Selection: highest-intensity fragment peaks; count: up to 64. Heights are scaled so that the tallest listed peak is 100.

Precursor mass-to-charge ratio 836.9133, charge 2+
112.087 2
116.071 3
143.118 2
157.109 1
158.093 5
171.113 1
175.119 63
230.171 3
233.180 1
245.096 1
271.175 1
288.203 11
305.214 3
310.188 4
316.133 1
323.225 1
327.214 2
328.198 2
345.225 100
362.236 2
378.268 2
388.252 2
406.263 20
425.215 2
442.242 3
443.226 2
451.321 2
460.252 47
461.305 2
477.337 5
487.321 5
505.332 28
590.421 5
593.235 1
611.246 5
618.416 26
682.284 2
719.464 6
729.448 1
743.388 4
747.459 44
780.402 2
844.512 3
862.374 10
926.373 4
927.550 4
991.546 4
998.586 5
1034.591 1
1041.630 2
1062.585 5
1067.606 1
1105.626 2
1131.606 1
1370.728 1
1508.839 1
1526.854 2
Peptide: (tmtpro)-TVIEPM(ox)AC(triox)DGLR (90%)
Modified residues: a TMTpro tag on the N-terminus, oxidation on M6 and trioxidation on C8; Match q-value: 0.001; Protein match: Plasma membrane calcium-transporting ATPase 4 (ATP2B4, P23634); Neutral mass: 1671.812 Da
Explained peaks: y3 = 345.225, y1 = 175.119, y4 = 460.252, b4 = 747.459, b2 = 505.332, b3 = 618.416, b1 = 406.263, y2 = 288.203, y8-CH4SO = 862.374, a4 = 719.464, a2 = 477.337, y5 = 611.246, y1-NH3 = 158.093, a3 = 590.421, b2-H2O = 487.321, b7-CH4SO = 998.586, b7 = 1062.585, b6-CH4SO = 927.550, b6 = 991.546, y8 = 926.373, tag ion = 305.214, y4-H2O = 442.242, b5 = 844.512, y6 = 682.284, a1 = 378.268, y4-NH3 = 443.226, imm. R-NH3 = 112.087, internal-GL-CO = 143.118, y3-NH3 = 328.198, y3-H2O = 327.214, a7 = 1034.591, y2-NH3 = 271.175, internal-GL = 171.113, y5-H2O = 593.235, internal-PM(ox)A = 316.133, b4-H2O = 729.448, y1-H2O = 157.109, internal-PM(ox) = 245.096

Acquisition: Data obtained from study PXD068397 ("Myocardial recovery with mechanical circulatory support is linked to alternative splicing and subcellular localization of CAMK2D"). This one is from Homo sapiens. Enzyme: trypsin. Acquisition was done on Q Exactive HF-X. The peak lists were processed by MaxQuant, which moves fragments of known charge to their 1+ m/z.